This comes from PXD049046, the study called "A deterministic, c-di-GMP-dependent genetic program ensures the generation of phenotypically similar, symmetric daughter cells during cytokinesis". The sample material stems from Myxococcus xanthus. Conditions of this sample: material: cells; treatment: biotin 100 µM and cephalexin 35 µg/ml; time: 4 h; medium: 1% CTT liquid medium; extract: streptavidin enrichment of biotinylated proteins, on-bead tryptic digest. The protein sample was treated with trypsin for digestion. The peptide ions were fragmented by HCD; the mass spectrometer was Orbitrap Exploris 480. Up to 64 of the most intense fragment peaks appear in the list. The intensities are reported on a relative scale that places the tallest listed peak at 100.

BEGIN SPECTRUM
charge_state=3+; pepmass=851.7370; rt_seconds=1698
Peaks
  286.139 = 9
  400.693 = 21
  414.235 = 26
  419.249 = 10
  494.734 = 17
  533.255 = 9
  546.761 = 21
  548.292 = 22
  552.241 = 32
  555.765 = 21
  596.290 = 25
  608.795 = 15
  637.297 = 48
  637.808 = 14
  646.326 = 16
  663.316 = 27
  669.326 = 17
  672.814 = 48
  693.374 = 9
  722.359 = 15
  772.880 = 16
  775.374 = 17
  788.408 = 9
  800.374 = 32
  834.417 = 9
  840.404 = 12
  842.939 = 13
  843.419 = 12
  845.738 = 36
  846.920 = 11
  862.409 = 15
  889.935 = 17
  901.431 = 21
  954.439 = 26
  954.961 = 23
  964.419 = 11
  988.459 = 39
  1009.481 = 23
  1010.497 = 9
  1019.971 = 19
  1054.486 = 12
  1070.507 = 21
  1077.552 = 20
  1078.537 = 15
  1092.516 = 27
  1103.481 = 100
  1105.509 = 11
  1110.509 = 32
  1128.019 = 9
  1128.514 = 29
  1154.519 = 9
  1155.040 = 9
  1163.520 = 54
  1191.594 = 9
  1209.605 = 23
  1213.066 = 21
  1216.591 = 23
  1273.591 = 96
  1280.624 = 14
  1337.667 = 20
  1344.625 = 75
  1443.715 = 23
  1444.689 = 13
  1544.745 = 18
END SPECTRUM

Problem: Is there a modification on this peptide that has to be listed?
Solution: Nope.

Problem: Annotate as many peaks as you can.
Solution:
| m/z | ion |
|---|---|
| 419.249 | y3 +MLR |
| 548.292 | y4 +E |
| 663.316 | y5 +D |
| 800.374 | y6 +H |
| 400.693 | y6++ |
| 901.431 | y7 +T |
| 988.459 | y8 +S |
| 494.734 | y8++ |
| 1103.481 | y9 +D |
| 552.241 | y9++ |
| 1216.591 | y10 +I |
| 608.795 | y10++ |
| 1273.591 | y11 +G |
| 637.297 | y11++ |
| 1344.625 | y12 +A |
| 672.814 | y12++ |
| 1443.715 | y13 +V |
| 722.359 | y13++ |
| 1544.745 | y14 +T |
| 772.880 | y14++ |
| 889.935 | y16++ +SF |
| 954.439 | y17++ +E |
| 1019.971 | y18++ +M |
| 1070.507 | y19++ +T |
| 1128.019 | y20++ +D |
| 1163.520 | y21++ +A |
| 1213.066 | y22++ +V |
| 414.235 | b4 |
| 646.326 | b6 +TM |
| 775.374 | b7 +E |
| 862.409 | b8 +S |
| 1009.481 | b9 +F |
| 1110.509 | b10 +T |
| 555.765 | b10++ |
| 1209.605 | b11 +V |
| 1280.624 | b12 +A |
| 1337.667 | b13 +G |
| 669.326 | b13++ |
| 1154.519 | y21-H2O++ |
| 1092.516 | b10-H2O |
| 546.761 | b10-H2O++ |
| 1191.594 | b11-H2O |
| 596.290 | b11-H2O++ |
| 845.738 | prec-H2O+++ |
| 286.139 | int. VAD |

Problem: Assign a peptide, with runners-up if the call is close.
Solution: KVADTMESFTVAGIDSTHDEMLR
Estimated confidence: 99%
Other candidates: n/a

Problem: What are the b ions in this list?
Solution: b4, b6, b7, b8, b9, b10, b11, b12 and b13.

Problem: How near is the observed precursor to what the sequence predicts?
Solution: The error is +0.2 ppm, given a calculated m/z of 851.7368.